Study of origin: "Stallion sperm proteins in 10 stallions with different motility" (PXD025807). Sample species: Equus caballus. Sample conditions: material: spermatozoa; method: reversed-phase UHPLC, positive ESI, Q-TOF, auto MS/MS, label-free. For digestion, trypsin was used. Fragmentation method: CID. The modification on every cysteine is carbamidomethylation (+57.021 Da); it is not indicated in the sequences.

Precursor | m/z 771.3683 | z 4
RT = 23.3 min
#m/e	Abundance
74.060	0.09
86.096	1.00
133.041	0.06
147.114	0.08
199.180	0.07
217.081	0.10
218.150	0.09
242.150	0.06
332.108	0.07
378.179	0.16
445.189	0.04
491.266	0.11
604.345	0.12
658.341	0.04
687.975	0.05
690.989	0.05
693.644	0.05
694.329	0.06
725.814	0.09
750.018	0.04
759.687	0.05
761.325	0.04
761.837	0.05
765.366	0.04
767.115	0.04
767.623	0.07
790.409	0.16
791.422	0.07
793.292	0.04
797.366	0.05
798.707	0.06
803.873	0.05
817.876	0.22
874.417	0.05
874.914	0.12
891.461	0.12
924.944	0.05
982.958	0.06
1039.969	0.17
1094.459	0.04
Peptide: LQDKNHCHVACSALLTDDLTDAIICAK [near certain, 99%]
Formula: C128H212N38O44S3 | Theoretical neutral mass: 3081.4682 Da | Error: -7.8 ppm | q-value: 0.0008 | Neutral mass: 3081.444 Da | Residues whose order the peaks leave open: L1-Q2, D3-S12, D21-A22
Matched peaks:
- 147.11: y1
- 74.06: y1^2
- 218.15: y2
- 378.18: y3
- 491.27: y4
- 604.35: y5
- 790.41: y7
- 891.46: y8
- 242.15: b2
- 725.81: b12^2
- 761.33: b13^2
- 817.88: b14^2
- 874.42: b15^2
- 924.94: b16^2
- 1039.97: b18^2
- 693.64: b18^3
- 767.12: p-NH3^4
- 217.08: int TD
- 332.11: int TDD
- 445.19: int LTDD
- 86.10: immonium L/I